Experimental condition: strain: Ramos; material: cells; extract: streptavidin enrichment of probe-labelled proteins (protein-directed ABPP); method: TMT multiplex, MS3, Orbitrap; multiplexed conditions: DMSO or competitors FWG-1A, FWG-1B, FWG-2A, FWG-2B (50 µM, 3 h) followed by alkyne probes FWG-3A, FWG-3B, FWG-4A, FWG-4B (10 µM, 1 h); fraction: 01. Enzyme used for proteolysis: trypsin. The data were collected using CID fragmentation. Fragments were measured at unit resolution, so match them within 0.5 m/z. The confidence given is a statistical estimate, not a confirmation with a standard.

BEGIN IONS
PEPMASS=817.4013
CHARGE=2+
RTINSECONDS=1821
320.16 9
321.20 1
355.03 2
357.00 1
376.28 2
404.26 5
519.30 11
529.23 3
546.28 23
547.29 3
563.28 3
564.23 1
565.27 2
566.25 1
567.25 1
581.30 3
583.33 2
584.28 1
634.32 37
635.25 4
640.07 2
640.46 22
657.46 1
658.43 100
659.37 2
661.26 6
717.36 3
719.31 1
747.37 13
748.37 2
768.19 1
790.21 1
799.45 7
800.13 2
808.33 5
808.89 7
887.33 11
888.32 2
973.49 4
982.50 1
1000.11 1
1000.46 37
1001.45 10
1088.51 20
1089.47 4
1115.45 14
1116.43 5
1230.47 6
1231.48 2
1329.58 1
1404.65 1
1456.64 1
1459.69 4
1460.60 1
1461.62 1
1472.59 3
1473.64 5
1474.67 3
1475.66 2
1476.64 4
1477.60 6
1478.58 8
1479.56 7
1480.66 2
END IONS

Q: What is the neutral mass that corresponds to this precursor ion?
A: 1632.788 Da; that is (m/z − 1.00728) times 2.

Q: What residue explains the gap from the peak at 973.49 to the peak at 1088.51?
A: The gap comes to 115.02. The residue that fits is aspartate (D), residue mass 115.03.

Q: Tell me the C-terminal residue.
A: Arginine, R.

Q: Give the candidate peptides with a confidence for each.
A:
  [+304.2071]-VDDLPEDNQER: firm

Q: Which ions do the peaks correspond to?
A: 376.28: a(1) | 404.26: b(1) | 519.30: b(2) | 529.23: y(4)-NH3 | 546.28: y(4) | 547.29: y(4) isotope | 634.32: b(3) | 635.25: b(3) isotope | 661.26: y(5) | 747.37: b(4) | 748.37: b(4) isotope | 808.33: precursor-H2O^2 | 887.33: y(7) | 888.32: y(7) isotope | 973.49: b(6) | 1000.46: y(8) | 1001.45: y(8) isotope | 1088.51: b(7) | 1089.47: b(7) isotope | 1115.45: y(9) | 1116.43: y(9) isotope | 1230.47: y(10) | 1231.48: y(10) isotope | 1459.69: b(10) | 1460.60: b(10) isotope

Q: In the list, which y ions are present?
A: y4, y5, y7, y8, y9 and y10.

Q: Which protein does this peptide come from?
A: Sister chromatid cohesion protein DCC1 (DSCC1, Q9BVC3), residues 327 to 337.

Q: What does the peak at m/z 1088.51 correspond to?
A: The signal at m/z 1088.51 is annotated b(7): the first 7 residues (VDDLPED), charge 1+.

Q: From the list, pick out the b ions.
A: b1, b2, b3, b4, b6, b7 and b10.